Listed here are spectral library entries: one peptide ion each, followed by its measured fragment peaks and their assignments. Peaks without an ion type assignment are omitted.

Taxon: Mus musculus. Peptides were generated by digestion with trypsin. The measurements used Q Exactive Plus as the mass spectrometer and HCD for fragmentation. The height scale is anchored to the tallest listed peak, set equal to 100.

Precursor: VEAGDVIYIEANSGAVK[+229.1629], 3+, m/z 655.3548
[102.055] 12 (Imm-E);
[136.075] 46 (Imm-Y);
[145.060] 5 (internal SG);
[173.091] 4 (internal EA-CO);
[183.076] 8 (internal EA-H2O);
[185.165] 4 (internal VI-CO);
[186.087] 6 (internal AN);
[201.087] 5 (internal EA);
[201.123] 40 (a2);
[202.082] 8 (internal NS);
[213.159] 6 (internal VI);
[215.139] 5 (internal IE-CO);
[216.097] 6 (internal SGA);
[229.118] 37 (b2);
[230.170] 34 (tag ion);
[243.133] 12 (internal IE);
[244.092] 14 (internal AGD);
[249.159] 25 (internal IY-CO);
[272.123] 8 (internal GDV);
[277.154] 17 (internal IY);
[300.154] 6 (b3);
[314.170] 4 (internal IEA);
[315.165] 12 (internal SGAV);
[343.160] 10 (internal AGDV);
[373.134] 6 (internal EAGD);
[376.225] 4 (internal VIY);
[376.275] 100 (y1);
[406.197] 5 (internal YIE);
[454.192] 11 (b5-H2O);
[472.203] 11 (b5);
[475.343] 55 (y2);
[546.380] 17 (y3);
[571.272] 5 (b6);
[603.401] 35 (y4);
[684.354] 8 (b7);
[690.433] 17 (y5);
[787.452] 5 (y6-NH3);
[804.475] 8 (y6);
[847.415] 4 (b8);
[858.488] 5 (y7-NH3);
[875.510] 6 (y7);
[987.530] 4 (y8-NH3);
[1004.555] 4 (y8)
ID confidence: very high

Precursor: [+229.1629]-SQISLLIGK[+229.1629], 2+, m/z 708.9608
[201.123] 3 (internal IS);
[230.169] 100 (tag ion);
[289.206] 9 (a1);
[314.206] 4 (internal ISL);
[317.201] 27 (b1);
[376.274] 22 (y1);
[417.265] 12 (a2);
[427.248] 7 (b2-H2O);
[433.296] 61 (y2);
[445.259] 47 (b2);
[530.347] 15 (a3);
[546.379] 34 (y3);
[558.343] 23 (b3);
[617.380] 3 (a4);
[627.364] 6 (b4-H2O);
[645.374] 36 (b4);
[659.463] 23 (y4);
[699.955] 6 (p-H2O++);
[700.453] 10 (p-NH3++);
[730.464] 7 (a5);
[740.449] 9 (b5-H2O);
[758.458] 33 (b5);
[772.545] 9 (y5);
[843.546] 3 (a6);
[859.578] 20 (y6);
[871.541] 32 (b6);
[972.662] 7 (y7);
[984.628] 12 (b7);
[1041.648] 4 (b8);
[1100.719] 3 (y8)
ID confidence: very high

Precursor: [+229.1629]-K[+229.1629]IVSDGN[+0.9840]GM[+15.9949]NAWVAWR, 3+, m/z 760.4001
[158.091] 7 (y1-NH3);
[159.091] 40 (Imm-W);
[175.118] 41 (y1);
[230.169] 52 (tag ion);
[258.122] 8 (internal AW);
[294.216] 24 (b1++);
[344.170] 13 (y2-NH3);
[350.758] 32 (b2++);
[361.196] 7 (y2);
[400.292] 34 (b3++);
[415.207] 5 (y3-NH3);
[432.233] 12 (y3);
[443.808] 10 (b4++);
[501.321] 87 (b5++);
[529.831] 9 (b6++);
[531.301] 10 (y4);
[587.345] 74 (b7++);
[587.425] 9 (b1);
[615.854] 10 (b8++);
[717.379] 9 (y5);
[739.068] 100 (p-CH4SO+++);
[746.393] 7 (b10++);
[754.729] 5 (p-NH3+++);
[781.912] 7 (b11++);
[788.412] 7 (y6);
[902.455] 7 (y7);
[1001.630] 7 (b5);
[1042.515] 41 (y9-CH4SO);
[1214.565] 21 (y11-CH4SO);
[1416.617] 8 (y13-CH4SO)
ID confidence: very high

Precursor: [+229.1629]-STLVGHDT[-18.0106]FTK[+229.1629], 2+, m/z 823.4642
[110.071] 17 (Imm-H);
[195.087] 4 (internal GH);
[230.169] 100 (tag ion);
[310.114] 8 (internal GHD);
[317.200] 16 (b1);
[376.273] 35 (y1);
[390.253] 9 (a2);
[393.150] 13 (internal GHDT[-18.0106]);
[400.238] 13 (b2-H2O);
[418.248] 57 (b2);
[459.311] 4 (y2-H2O);
[477.320] 46 (y2);
[502.769] 3 (b8-H2O++);
[503.336] 23 (a3);
[511.775] 9 (b8++);
[513.320] 18 (b3-H2O);
[531.331] 62 (b3);
[602.405] 13 (a4);
[624.389] 32 (y3);
[630.398] 47 (b4);
[687.419] 30 (b5);
[707.425] 56 (y4);
[814.462] 16 (p-H2O++);
[939.504] 31 (b7);
[959.508] 10 (y6);
[1016.529] 24 (y7);
[1022.539] 24 (b8);
[1115.596] 11 (y8);
[1169.604] 9 (b9)
ID confidence: high

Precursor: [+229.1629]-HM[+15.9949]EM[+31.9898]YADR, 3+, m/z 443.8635
[102.055] 10 (Imm-E);
[110.072] 8 (Imm-H);
[112.087] 6 (Imm-R-NH3);
[136.076] 48 (Imm-Y);
[158.092] 12 (y1-NH3);
[175.119] 74 (y1);
[184.118] 34 (b1++);
[230.170] 56 (tag ion);
[257.636] 18 (b2++);
[273.119] 10 (y2-NH3);
[275.069] 5 (internal EM[+31.9898]-H2O);
[277.086] 2 (internal M[+15.9949]E);
[290.144] 15 (y2);
[293.080] 8 (internal EM[+31.9898]);
[299.106] 15 (internal M[+31.9898]Y-CO);
[322.156] 14 (b3++);
[327.101] 5 (internal M[+31.9898]Y);
[339.234] 27 (a1);
[344.156] 7 (y3-NH3);
[361.183] 40 (y3);
[367.229] 100 (b1);
[403.672] 12 (b4++);
[422.531] 19 (p-CH4SO+++);
[450.267] 14 (b2-CH4SO);
[507.220] 5 (y4-NH3);
[514.265] 5 (b2);
[524.246] 37 (y4);
[579.309] 11 (b3-CH4SO);
[643.305] 4 (b3);
[687.276] 32 (y5);
[742.337] 7 (b4-CH4SO);
[798.310] 8 (y6-H2O);
[816.318] 13 (y6)
ID confidence: high

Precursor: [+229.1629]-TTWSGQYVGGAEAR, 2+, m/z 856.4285
[112.087] 4 (Imm-R-NH3);
[136.075] 24 (Imm-Y);
[158.092] 19 (y1-NH3);
[159.091] 11 (Imm-W);
[175.118] 58 (y1);
[186.087] 12 (internal GQ);
[201.086] 7 (internal AE);
[229.129] 22 (y2-NH3);
[230.169] 93 (tag ion);
[246.155] 100 (y2);
[303.222] 18 (a1);
[315.129] 8 (internal GGAE);
[331.217] 38 (b1);
[404.270] 9 (a2);
[414.254] 11 (b2-H2O);
[432.264] 38 (b2);
[543.251] 11 (y6-NH3);
[560.277] 19 (y6);
[590.349] 10 (a3);
[618.342] 14 (b3);
[659.344] 15 (y7);
[677.380] 4 (a4);
[705.374] 19 (b4);
[762.396] 7 (b5);
[822.406] 13 (y8);
[847.421] 16 (p-H2O++);
[862.459] 4 (a6);
[890.454] 44 (b6);
[950.465] 4 (y9);
[1007.485] 20 (y10);
[1025.522] 7 (a7);
[1053.513] 21 (b7);
[1094.519] 41 (y11);
[1152.579] 12 (b8);
[1280.598] 23 (y12);
[1337.660] 6 (b11);
[1381.649] 20 (y13)
ID confidence: very high